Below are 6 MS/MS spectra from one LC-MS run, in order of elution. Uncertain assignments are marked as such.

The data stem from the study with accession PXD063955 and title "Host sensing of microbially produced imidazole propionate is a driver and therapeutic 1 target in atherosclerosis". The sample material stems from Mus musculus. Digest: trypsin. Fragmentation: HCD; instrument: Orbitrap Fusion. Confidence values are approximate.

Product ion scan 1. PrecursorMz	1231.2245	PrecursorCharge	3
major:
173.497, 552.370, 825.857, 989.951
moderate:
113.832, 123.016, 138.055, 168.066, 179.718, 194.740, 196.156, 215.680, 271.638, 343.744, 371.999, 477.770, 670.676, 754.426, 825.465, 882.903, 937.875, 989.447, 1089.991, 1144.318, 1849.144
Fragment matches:
| m/z | ion |
|---|---|
| 552.370 | y2 +TK[TMTpro] |
| 754.426 | y4 +SD |
| 825.465 | y5 +A |
| 825.857 | b11²⁺ |
| 989.447 | b14²⁺ +IVD |
| 989.951 | b14²⁺+i |
Proposed peptide: [TMTpro]-EEERDEEEEGNIVDAEAEEGDADASDTK[TMTpro] selected as M+2
Posterior probability: 0.55
Alternative assignments: none close

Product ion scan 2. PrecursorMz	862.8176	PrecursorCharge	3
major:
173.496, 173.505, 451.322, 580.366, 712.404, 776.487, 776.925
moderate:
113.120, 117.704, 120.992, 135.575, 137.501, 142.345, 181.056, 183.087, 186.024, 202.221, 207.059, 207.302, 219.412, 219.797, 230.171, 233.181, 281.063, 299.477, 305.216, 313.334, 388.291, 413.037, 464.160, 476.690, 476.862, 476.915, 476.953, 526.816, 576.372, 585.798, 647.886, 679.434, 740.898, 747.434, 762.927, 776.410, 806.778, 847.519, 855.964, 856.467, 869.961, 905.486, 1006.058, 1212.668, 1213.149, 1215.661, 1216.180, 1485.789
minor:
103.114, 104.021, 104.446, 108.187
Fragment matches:
| m/z | ion |
|---|---|
| 451.322 | y1 +K[TMTpro] |
| 580.366 | y2 +E |
| 679.434 | y3 +V |
| 776.487 | y4 +P |
| 847.519 | y5 +A |
| 526.816 | b4²⁺ |
| 647.886 | b6²⁺ +LE |
| 712.404 | b7²⁺ +E |
| 776.925 | b8²⁺ +E |
| 869.961 | b9²⁺ +W |
| 905.486 | b10²⁺ +A |
| 305.216 | cleaved tag |
Proposed peptide: [TMTpro]-K[TMTpro]GEELEEEWAPVEK[TMTpro] selected as M+1
Posterior probability: 0.99
Alternative assignments: none close
Elemental formula: C98[13C]21H188N20[15N]6O36

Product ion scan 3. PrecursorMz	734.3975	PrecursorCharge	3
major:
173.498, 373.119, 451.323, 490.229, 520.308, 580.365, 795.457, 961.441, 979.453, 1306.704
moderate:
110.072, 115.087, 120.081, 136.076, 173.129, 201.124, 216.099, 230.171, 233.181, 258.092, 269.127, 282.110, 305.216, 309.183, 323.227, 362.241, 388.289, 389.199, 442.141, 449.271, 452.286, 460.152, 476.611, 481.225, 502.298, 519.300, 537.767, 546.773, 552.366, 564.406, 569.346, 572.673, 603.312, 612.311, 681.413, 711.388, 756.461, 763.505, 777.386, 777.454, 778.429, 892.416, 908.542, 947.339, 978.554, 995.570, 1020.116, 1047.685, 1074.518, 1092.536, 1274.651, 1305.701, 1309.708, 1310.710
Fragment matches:
| m/z | ion |
|---|---|
| 451.323 | y1 +K[TMTpro] |
| 580.365 | y2 +E |
| 681.413 | y3 +T |
| 795.457 | y4 +N |
| 908.542 | y5 +L |
| 995.570 | y6 +S |
| 362.241 | b1 +[TMTpro]-G |
| 449.271 | b2 +S |
| 520.308 | b3 +A |
| 777.386 | b5 +PC[Carbamidomethyl] |
| 892.416 | b6 +D |
| 979.453 | b7 +S |
| 1092.536 | b8 +L |
| 777.454 | y4-H2O |
| 778.429 | y4-NH3 |
| 978.554 | y6-NH3 |
| 502.298 | b3-H2O |
| 961.441 | b7-H2O |
| 1074.518 | b8-H2O |
| 1274.651 | b10-H2O |
| 173.129 | internal-SL-CO |
| 201.124 | internal-SL |
| 216.099 | internal-NT |
| 258.092 | internal-PC[Carbamidomethyl] |
| 373.119 | internal-PC[Carbamidomethyl]D |
| 460.152 | internal-PC[Carbamidomethyl]DS |
| 305.216 | cleaved tag |
Proposed peptide: [TMTpro]-GSAPC[Carbamidomethyl]DSLLSLNTEK[TMTpro] selected as M+1
Posterior probability: 0.99
Alternative assignments: none close
Elemental formula: C81[13C]14H160N20[15N]4O32S

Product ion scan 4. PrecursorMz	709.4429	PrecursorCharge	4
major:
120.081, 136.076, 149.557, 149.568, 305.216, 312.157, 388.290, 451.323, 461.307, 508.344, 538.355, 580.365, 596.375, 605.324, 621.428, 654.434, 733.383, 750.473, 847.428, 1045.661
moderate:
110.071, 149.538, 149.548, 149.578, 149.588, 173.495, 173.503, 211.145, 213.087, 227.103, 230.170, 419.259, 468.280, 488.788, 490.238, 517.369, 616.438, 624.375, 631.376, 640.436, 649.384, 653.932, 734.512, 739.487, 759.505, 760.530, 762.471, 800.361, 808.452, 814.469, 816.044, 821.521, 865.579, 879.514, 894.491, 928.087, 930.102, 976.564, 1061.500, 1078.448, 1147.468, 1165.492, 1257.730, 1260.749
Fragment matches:
| m/z | ion |
|---|---|
| 451.323 | y1 +K[TMTpro] |
| 580.365 | y2 +E |
| 750.473 | y4 +GL |
| 879.514 | y5 +E |
| 976.564 | y6 +P |
| 488.788 | y6²⁺ |
| 649.384 | b3 +K[TMTpro]DT |
| 762.471 | b4 +I |
| 654.434 | b6²⁺ +IK[TMTpro] |
| 759.505 | b8²⁺ +PL |
| 816.044 | b9²⁺ +L |
| 865.579 | b10²⁺ +V |
| 930.102 | b11²⁺ +E |
| 631.376 | b3-H2O |
| 760.530 | internal-TIIK[TMTpro] |
| 305.216 | cleaved tag |
Proposed peptide: K[TMTpro]DTIIK[TMTpro]PLLVEPEGLEK[TMTpro]
Posterior probability: 0.70
Alternative assignments: [TMTpro]-KDTIIK[TMTpro]PLLVEPEGLEK[TMTpro] [0.25]

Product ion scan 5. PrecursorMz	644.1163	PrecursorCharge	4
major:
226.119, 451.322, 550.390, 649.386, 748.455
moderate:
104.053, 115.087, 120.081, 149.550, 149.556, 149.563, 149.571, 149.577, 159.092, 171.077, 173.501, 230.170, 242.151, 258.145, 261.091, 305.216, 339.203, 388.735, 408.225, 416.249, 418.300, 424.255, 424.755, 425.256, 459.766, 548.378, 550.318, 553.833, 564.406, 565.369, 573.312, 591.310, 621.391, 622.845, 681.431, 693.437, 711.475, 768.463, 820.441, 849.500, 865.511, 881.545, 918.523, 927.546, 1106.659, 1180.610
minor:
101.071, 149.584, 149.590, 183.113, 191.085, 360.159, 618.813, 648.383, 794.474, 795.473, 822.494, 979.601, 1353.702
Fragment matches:
| m/z | ion |
|---|---|
| 451.322 | y1 +K[TMTpro] |
| 550.390 | y2 +V |
| 681.431 | y3 +M |
| 768.463 | y4 +S |
| 881.545 | y5 +L |
| 1106.659 | y7 +PQ |
| 553.833 | y7²⁺ |
| 550.318 | b3 +[TMTpro]-TSG |
| 649.386 | b4 +V |
| 748.455 | b5 +V |
| 849.500 | b6 +T |
| 1353.702 | b11 |
| 918.523 | b7-H2O |
| 621.391 | a4 |
| 226.119 | internal-PQ |
| 242.151 | internal-QL |
| 258.145 | internal-TGV |
| 339.203 | internal-LPQ |
| 101.071 | immonium Q |
| 104.053 | immonium M |
| 305.216 | cleaved tag |
Proposed peptide: [TMTpro]-TSGVVTSC[Carbamidomethyl]TGVLPQLSMVK[TMTpro] selected as M+1
Posterior probability: 0.99
Alternative assignments: none close
Elemental formula: C99[13C]14H196N24[15N]4O34S2

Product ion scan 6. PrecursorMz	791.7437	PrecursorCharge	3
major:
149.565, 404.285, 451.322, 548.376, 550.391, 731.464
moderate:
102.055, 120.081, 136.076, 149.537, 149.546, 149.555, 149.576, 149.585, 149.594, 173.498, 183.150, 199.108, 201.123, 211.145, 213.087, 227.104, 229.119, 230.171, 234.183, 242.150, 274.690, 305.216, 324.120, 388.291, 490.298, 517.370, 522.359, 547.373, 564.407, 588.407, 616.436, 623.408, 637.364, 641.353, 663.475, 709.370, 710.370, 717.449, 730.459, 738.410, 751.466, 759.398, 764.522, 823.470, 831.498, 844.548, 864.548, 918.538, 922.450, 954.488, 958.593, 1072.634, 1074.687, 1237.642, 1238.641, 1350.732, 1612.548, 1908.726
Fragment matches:
| m/z | ion |
|---|---|
| 451.322 | y1 +K[TMTpro] |
| 823.470 | y5 |
| 490.298 | b2 +[TMTpro]-GQ |
| 637.364 | b3 +F |
| 738.410 | b4 +T |
| 954.488 | b6 +TD |
| 120.081 | immonium F |
| 305.216 | cleaved tag |
Proposed peptide: [TMTpro]-GQFTTDFDFSVPGSMK[TMTpro] selected as M+1
Posterior probability: 0.80
Alternative assignments: none close